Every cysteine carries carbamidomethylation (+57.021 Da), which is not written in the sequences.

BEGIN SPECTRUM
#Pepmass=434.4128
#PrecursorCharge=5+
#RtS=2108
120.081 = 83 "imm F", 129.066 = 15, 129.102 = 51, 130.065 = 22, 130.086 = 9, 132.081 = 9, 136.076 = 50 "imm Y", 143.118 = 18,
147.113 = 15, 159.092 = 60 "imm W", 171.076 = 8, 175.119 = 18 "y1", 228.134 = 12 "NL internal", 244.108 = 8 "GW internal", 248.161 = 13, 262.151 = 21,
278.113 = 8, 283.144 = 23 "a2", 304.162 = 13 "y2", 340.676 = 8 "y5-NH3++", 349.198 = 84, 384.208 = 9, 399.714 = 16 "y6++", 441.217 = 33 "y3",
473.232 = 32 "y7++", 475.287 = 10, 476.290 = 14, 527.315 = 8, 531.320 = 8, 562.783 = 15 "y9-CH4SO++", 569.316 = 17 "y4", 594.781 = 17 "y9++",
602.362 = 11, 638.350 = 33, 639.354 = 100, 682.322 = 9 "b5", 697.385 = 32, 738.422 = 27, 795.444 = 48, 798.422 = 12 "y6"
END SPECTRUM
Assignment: FYKENLGQGWM[Oxidation]TQKHER (high)
PTMs: oxidation on M11; Formula: C96H142N28O28S; Calculated monoisotopic mass: 2167.0269 Da; Backbone bonds with an ion: 8 of 16; Source protein: Epoxide hydrolase 1 (EPHX1, P07099); Protein positions: 373-389; Organism: Homo sapiens; Order not fixed by the main ion series: F1-N5, L6-Q8, G9-W10, T12-Q13

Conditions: Species: Homo sapiens. Conditions of this sample: clinical group: histologically normal; time: fetal; material: liver; extract: basic reversed-phase peptide fractionation; method: basic reversed-phase fractionation, LTQ Orbitrap Elite; fraction: 30. Protein digestion was performed with trypsin. Fragmentation: HCD.